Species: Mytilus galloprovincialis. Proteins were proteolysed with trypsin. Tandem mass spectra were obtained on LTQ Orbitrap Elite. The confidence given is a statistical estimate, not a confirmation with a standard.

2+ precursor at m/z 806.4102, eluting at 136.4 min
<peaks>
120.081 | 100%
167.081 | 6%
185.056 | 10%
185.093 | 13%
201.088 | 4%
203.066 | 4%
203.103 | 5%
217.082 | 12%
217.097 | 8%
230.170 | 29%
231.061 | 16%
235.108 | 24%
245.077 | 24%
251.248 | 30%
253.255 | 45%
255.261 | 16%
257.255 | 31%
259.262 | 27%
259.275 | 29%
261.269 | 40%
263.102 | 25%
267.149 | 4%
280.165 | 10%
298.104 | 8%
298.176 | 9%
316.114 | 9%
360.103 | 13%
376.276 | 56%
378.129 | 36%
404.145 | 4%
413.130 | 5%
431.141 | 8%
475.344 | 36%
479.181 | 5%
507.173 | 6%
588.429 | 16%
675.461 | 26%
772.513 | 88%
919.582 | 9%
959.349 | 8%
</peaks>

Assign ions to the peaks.
F immonium (120.08), internal-PS-H2O (167.08), internal-PS (185.09), internal-EA (201.09), internal-DD-CO (203.07), internal-DE-CO (217.08), tag ion (230.17), internal-DD (231.06), a2 (235.11), internal-DE (245.08), b2 (263.10), internal-PSL-H2O (280.17), internal-DEA-H2O (298.10), internal-PSL (298.18), internal-DEA (316.11), internal-DDE (360.10), y1 (376.28), b3 (378.13), internal-DDEA (431.14), y2 (475.34), a4 (479.18), b4 (507.17), y3 (588.43), y4 (675.46), y5 (772.51), y6 (919.58)

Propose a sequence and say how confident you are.
FDDEADFPSLVK(tmt) (secure, 99%)

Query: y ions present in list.
y1, y2, y3, y4, y5 and y6.